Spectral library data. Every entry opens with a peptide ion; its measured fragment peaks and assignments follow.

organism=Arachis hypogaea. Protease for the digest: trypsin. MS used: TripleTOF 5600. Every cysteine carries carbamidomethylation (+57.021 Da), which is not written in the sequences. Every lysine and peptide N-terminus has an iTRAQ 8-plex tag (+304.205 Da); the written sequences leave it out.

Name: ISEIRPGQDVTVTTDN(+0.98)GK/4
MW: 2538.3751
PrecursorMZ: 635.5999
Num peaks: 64
130.085 49
139.087 42
141.097 74
143.102 89
145.061 32
145.104 100
147.109 75
153.107 31
157.097 31
171.076 38
173.129 77
175.106 41
183.113 33
185.092 98
189.088 41 SE-CO internal
201.182 273
203.105 36
203.183 91
205.190 55
217.081 62 SE internal
219.193 213
221.195 65
223.201 45
284.161 42
305.210 131 tag ion
312.186 30 y3++
390.299 40 a1
398.170 89
418.293 259 b1
451.315 175 y1
508.338 507 y2
614.863 31
623.365 488 y3
667.339 49
667.360 52
720.386 77 y4-H2O
738.393 349 y4
741.911 213 b11-H2O++
839.439 143 y5
883.431 105
903.558 69 b5
904.463 37
940.489 57 y6
996.502 74
996.528 57
1178.615 34
1185.686 84 b8
1300.709 999 b9
1399.782 374 b10
1456.813 203
1472.835 114 a11
1482.819 34 b11-H2O
1483.816 331 b11-NH3
1500.827 712 b11
1571.890 57 a12
1581.884 79 b12-H2O
1599.896 199 b12
1601.874 34
1682.933 144 b13-H2O
1700.932 41
1700.939 83 b13
1783.980 32 b14-H2O
1917.000 31 b15
2503.354 41
Certainty: 0.99

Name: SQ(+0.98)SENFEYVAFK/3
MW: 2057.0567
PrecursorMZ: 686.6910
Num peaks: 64
110.072 202
136.075 999 imm(Y)
138.036 126
141.102 122
143.101 455
145.105 318
147.109 206
160.089 122
161.110 188
163.096 112
163.109 173
175.120 188
188.110 112
189.089 112
201.181 952
203.185 213
219.188 416
219.200 208
221.192 141
233.132 131
305.209 276
323.224 145
374.233 108
376.240 146 y4-NH3++
392.242 126 b1
418.290 140
420.238 140
451.293 109
451.322 567 y1
467.297 117
467.317 159
499.737 106
517.352 108
521.279 98 b2
538.346 144
562.318 144
598.375 215 y2
614.384 131
644.301 141
644.325 145
669.403 98
669.433 220 y3
698.321 212
737.341 132
737.368 98 b4
836.417 165
851.402 620 b5
920.464 303
920.500 141
947.546 94
970.480 168
998.507 107
1036.491 145
1066.522 120
1090.508 108
1092.498 250
1092.545 136
1112.522 179
1119.533 94
1127.515 230 b7
1127.561 90
1128.544 107
1199.602 93
1355.684 281
Certainty: 0.90
Lower-ranked matches: SQSEN(+0.98)FEYVAFK (0.05)

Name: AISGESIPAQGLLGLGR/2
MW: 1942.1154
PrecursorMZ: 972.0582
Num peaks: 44
143.101 16
145.101 15
147.109 14
175.118 13 y1
201.181 27
219.191 16
305.209 10
376.244 100 b1
376.261 55
402.244 12 y4
461.332 13 a2
489.311 26
489.336 46 b2
490.351 11
576.363 22 b3
685.444 13 y7
762.421 22 b5
762.462 10
831.469 10
849.456 24 b6
849.490 15
855.502 11
944.528 18 b7-H2O
944.552 13
962.517 22
962.552 54 b7
963.584 12
964.548 19 y10-NH3
981.583 122 y10
982.571 25
982.624 15
1051.588 11
1181.659 11
1181.698 18 y12
1181.748 15
1367.739 15
1367.783 28 y14
1454.778 34
1454.814 49 y15
1455.758 14
1455.844 24
1456.789 13
1926.024 15
1943.116 999 prec
Certainty: 0.99

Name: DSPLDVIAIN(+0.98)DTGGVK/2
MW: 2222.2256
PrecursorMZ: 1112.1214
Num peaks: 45
143.100 18
145.103 11
147.107 11
201.183 31
219.193 41
221.192 11
420.238 116 b1
451.315 52 y1
507.267 44 b2
507.283 27
664.427 11 y4
717.389 13
717.424 12
765.477 74 y5
777.342 10
832.434 157 b5
833.466 12
880.487 43 y6
880.523 28
931.503 55 b6
931.541 16
932.484 12
995.509 31
995.537 78 y7
995.568 33
1044.584 75 b7
1044.617 14
1103.102 11 prec-H2O++
1108.616 21 y8
1115.612 39
1115.637 43 b8
1115.678 10
1116.594 13
1179.650 47 y9
1228.708 72 b9
1228.760 21
1229.691 23
1292.708 14
1292.740 12 y10
1343.745 28 b10
1391.777 17
1391.811 16 y11
1458.793 13
2205.258 24
2223.227 999 prec
Certainty: 0.98